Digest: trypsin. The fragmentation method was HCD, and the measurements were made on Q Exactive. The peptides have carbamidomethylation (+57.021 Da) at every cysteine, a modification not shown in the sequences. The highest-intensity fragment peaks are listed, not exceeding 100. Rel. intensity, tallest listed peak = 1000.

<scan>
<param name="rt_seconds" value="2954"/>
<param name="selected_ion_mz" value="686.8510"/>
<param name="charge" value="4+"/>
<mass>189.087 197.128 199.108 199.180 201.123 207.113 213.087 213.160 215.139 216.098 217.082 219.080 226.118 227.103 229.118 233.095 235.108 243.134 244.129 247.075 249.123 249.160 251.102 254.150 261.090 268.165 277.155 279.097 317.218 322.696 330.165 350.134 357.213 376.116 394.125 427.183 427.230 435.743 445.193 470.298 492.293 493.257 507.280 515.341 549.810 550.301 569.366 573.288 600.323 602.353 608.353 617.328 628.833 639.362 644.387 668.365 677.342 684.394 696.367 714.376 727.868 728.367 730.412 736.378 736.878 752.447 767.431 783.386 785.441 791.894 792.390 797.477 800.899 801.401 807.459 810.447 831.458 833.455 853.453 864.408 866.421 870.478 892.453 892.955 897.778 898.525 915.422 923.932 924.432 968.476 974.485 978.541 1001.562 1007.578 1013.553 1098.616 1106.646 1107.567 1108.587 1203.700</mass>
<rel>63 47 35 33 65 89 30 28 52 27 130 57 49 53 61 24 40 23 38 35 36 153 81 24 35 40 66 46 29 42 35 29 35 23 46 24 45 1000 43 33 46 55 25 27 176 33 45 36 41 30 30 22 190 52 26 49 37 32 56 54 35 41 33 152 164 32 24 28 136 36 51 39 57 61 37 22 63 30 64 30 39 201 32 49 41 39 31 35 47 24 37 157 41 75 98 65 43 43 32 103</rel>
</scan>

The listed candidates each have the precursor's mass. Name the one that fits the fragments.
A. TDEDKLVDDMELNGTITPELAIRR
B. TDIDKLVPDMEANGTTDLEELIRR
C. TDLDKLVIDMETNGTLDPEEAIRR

Option C, TDLDKLVIDMETNGTLDPEEAIRR. Count the b and y ions that match: 3 for A, 5 for B and 20 for C.

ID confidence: 0.99
Assignments:
m/z 515.341: y4
m/z 644.387: y5
m/z 322.696: y5 2+
m/z 870.478: y7
m/z 435.743: y7 2+
m/z 493.257: y8 2+
m/z 600.323: y10 2+
m/z 628.833: y11 2+
m/z 736.378: y13 2+
m/z 800.899: y14 2+
m/z 866.421: y15 2+
m/z 923.932: y16 2+
m/z 217.082: b2
m/z 330.165: b3
m/z 445.193: b4
m/z 573.288: b5
m/z 785.441: b7
m/z 898.525: b8
m/z 1013.553: b9
m/z 507.280: b9 2+
m/z 853.453: y7-NH3
m/z 427.230: y7-NH3 2+
m/z 968.476: y8-NH3
m/z 677.342: y12-NH3 2+
m/z 727.868: y13-NH3 2+
m/z 791.894: y14-H2O 2+
m/z 792.390: y14-NH3 2+
m/z 915.422: y16-NH3 2+
m/z 427.183: b4-H2O
m/z 668.365: b6-H2O
m/z 767.431: b7-H2O
m/z 189.087: a2
m/z 197.128: int(TL-H2O)
m/z 199.108: int(PE-CO)
m/z 201.123: int(DL-CO)
m/z 213.087: int(DP)
m/z 213.160: int(LV)
m/z 215.139: int(TL)
m/z 216.098: int(TN)
m/z 219.080: int(DM-CO)
m/z 227.103: int(PE)
m/z 229.118: int(DL)
m/z 233.095: int(ME-CO)
m/z 244.129: int(DK)
m/z 247.075: int(DM)
m/z 261.090: int(ME)
m/z 357.213: int(LDK)
m/z 376.116: int(DME)
m/z 470.298: int(LDKL)
m/z 696.367: int(PEEAIR)
m/z 728.367: y13-NH3 2+ isotope
m/z 736.878: y13 2+ isotope
m/z 801.401: y14 2+ isotope
m/z 924.432: y16 2+ isotope
Another precursor seems to contribute: LYADTFNKEPELFGFIR (3+), giving b2 277.155, y4 492.293, y5 639.362, y6 752.447, y8 978.541